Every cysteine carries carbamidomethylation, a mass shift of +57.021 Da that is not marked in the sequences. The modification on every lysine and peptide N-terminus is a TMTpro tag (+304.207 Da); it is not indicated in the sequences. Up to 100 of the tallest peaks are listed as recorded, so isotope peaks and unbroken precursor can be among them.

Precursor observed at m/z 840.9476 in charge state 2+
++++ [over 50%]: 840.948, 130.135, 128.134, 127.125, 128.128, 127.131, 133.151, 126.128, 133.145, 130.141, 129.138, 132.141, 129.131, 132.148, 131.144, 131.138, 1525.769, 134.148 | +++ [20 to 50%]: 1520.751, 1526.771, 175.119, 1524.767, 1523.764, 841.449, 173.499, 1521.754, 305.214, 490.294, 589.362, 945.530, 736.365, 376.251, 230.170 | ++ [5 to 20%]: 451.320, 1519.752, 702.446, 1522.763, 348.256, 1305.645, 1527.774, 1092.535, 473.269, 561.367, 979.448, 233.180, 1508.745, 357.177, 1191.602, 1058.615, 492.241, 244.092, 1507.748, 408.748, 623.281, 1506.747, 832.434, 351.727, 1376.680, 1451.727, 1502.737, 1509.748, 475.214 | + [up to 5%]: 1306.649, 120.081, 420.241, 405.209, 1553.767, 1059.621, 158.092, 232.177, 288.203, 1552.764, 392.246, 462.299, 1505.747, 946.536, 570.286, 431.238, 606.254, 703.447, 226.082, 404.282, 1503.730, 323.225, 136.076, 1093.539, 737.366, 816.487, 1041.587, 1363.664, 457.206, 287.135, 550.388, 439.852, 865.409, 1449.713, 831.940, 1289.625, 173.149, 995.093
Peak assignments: 175.119 (y1 +R) | 405.209 (y3 +TE) | 492.241 (y4 +S) | 623.281 (y5 +M) | 736.365 (y6 +I) | 865.409 (y7 +E) | 979.448 (y8 +N) | 1092.535 (y9 +I) | 1191.602 (y10 +V) | 1305.645 (y11 +N) | 376.251 (b1 +A) | 490.294 (b2 +N) | 589.362 (b3 +V) | 702.446 (b4 +I) | 816.487 (b5 +N) | 945.530 (b6 +E) | 1058.615 (b7 +I) | 158.092 (y1-NH3) | 287.135 (y2-NH3) | 475.214 (y4-NH3) | 606.254 (y5-NH3) | 473.269 (b2-NH3) | 1041.587 (b7-NH3) | 348.256 (a1) | 462.299 (a2) | 561.367 (a3) | 831.940 (prec-H2O 2+) | 832.434 (prec-NH3 2+) | 840.948 (prec 2+) | 357.177 (int. INE) | 305.214 (whole tag) | 126.128 (tag reporter) | 127.125 (tag reporter) | 127.131 (tag reporter) | 128.128 (tag reporter) | 128.134 (tag reporter) | 129.131 (tag reporter) | 129.138 (tag reporter) | 130.135 (tag reporter) | 130.141 (tag reporter) | 131.138 (tag reporter) | 131.144 (tag reporter) | 132.141 (tag reporter) | 132.148 (tag reporter) | 133.145 (tag reporter) | 133.151 (tag reporter) | 134.148 (tag reporter) | 703.447 (b4 M+1) | 737.366 (y6 M+1) | 841.449 (prec 2+ M+1) | 946.536 (b6 M+1) | 1059.621 (b7 M+1) | 1093.539 (y9 M+1) | 1306.649 (y11 M+1)
First choice: ANVINEIMSTER, 99%
Mods: only the fixed ones
Elemental formula: C64[13C]7H122N18[15N]2O24S
Monoisotopic mass: 1679.8837 Da
Matched intensity: 75%
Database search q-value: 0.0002
Protein match: Rho guanine nucleotide exchange factor 9 (Arhgef9, Q9QX73)
Residues: 112-123
Protein's organism: Rattus norvegicus
Measured neutral mass: 1679.881 Da
Residues the ladder does not order: T10-E11

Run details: In terms of species, the sample is from Rattus norvegicus. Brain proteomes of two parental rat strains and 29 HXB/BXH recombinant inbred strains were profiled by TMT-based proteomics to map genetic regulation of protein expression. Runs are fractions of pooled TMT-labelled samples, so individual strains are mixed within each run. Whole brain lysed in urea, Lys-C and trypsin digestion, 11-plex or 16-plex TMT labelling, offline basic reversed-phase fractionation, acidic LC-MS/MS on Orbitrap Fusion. Sample details: material: whole brain. Cleavage enzyme: trypsin. For these measurements the instrument was Orbitrap Fusion and fragmentation was done by HCD.